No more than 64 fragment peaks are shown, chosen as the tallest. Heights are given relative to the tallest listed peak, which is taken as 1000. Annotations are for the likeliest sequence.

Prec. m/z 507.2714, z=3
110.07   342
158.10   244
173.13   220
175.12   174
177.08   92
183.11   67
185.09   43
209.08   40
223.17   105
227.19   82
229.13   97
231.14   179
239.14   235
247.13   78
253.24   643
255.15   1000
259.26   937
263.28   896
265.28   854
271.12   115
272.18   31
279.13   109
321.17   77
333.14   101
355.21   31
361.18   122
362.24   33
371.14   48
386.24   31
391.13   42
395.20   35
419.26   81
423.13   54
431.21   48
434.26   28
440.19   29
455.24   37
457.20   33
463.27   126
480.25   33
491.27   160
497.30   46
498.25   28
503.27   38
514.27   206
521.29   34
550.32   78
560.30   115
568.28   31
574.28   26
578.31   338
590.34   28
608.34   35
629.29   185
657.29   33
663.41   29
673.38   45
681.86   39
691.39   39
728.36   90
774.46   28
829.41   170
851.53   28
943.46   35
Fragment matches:
175.12 → y1 +R
272.18 → y2 +P
514.27 → y4 +NQ
629.29 → y5 +D
728.36 → y6 +V
829.41 → y7 +T
362.24 → b1 +[+304.2071]-G
491.27 → b2 +E
578.31 → b3 +S
691.39 → b4 +L
158.10 → y1-NH3
255.15 → y2-NH3
560.30 → b3-H2O
673.38 → b4-H2O
550.32 → a3
457.20 → int(VDNQ)
Candidate: [+304.2071]-GESLTVDNQPR
Probability: 99%
Alternatives: none found
Calculated monoisotopic mass: 1518.7963 Da
Intensity explained: 31%
Bond coverage: 9 of 10
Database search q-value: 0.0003
Order not fixed by the main ion series: N8-Q9

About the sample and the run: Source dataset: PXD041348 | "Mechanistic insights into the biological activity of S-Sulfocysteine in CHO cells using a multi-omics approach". Sample organism: Cricetulus griseus. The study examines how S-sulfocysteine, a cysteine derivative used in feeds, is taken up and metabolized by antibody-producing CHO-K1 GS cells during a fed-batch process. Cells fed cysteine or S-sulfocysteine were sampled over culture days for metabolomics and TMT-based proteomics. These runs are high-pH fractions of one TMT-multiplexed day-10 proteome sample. Digestion was done with trypsin. Spectra from timsTOF Pro.